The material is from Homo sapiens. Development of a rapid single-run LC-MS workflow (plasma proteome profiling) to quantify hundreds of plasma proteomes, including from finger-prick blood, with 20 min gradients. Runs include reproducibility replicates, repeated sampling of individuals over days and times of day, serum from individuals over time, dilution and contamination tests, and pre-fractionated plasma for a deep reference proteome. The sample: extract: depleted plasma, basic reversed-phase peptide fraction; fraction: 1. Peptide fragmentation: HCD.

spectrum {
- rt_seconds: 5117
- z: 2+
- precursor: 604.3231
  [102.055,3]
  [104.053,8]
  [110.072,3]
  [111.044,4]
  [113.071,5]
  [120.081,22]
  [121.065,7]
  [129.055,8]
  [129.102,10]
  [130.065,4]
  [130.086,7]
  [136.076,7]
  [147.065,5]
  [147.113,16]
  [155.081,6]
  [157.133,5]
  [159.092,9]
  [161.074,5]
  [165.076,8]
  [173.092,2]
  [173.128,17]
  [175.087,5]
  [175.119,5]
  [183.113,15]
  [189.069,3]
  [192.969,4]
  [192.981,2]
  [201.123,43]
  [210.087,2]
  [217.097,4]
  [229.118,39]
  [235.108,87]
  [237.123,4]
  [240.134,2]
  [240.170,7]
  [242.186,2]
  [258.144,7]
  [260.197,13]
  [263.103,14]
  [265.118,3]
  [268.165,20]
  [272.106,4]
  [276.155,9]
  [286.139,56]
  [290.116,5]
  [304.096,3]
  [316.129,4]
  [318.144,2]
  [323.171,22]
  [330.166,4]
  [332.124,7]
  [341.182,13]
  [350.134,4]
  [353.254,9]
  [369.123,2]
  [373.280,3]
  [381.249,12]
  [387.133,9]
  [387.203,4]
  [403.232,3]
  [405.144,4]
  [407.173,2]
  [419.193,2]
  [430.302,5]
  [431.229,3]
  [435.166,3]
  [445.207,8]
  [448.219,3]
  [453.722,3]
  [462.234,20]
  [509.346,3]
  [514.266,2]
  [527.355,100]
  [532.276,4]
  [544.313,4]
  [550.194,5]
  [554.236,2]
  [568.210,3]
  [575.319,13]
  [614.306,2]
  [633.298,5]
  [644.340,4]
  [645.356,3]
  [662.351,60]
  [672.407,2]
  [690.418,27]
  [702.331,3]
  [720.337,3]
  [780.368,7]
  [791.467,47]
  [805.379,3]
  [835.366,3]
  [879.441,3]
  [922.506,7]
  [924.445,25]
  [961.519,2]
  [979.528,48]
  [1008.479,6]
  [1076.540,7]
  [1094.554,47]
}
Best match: IDGMTYPGIIK (99%)
Formula: C55H90N12O16S; Precursor error: -0.2 ppm; Matched intensity: 52%; Backbone bonds with an ion: 10 of 10; Precursor neutral mass: 1206.632 Da; Residues whose order the peaks leave open: none
Annotation: {"imm(M)": 104.053, "y1-H2O": 129.102, "y1-NH3": 130.086, "imm(Y)": 136.076, "y1": 147.113, "PG internal": 155.081, "GM-CO internal": 161.074, "GM internal": 189.069, "a2": 201.123, "b2": 229.118, "TY-CO internal": 237.123, "y2-H2O": 242.186, "a3": 258.144, "y2": 260.197, "TY internal": 265.118, "PGI internal": 268.165, "GMT-H2O internal": 272.106, "b3": 286.139, "GMT internal": 290.116, "DGM internal": 304.096, "YPG internal": 318.144, "y3": 373.280, "PGII internal": 381.249, "DGMT internal": 405.144, "TYPG internal": 419.193, "y4": 430.302, "YPGI internal": 431.229, "y5": 527.355, "y6": 690.418, "y7": 791.467, "b8": 835.366, "y8": 922.506, "y9-H2O": 961.519, "y9": 979.528, "y10-H2O": 1076.540, "y10": 1094.554}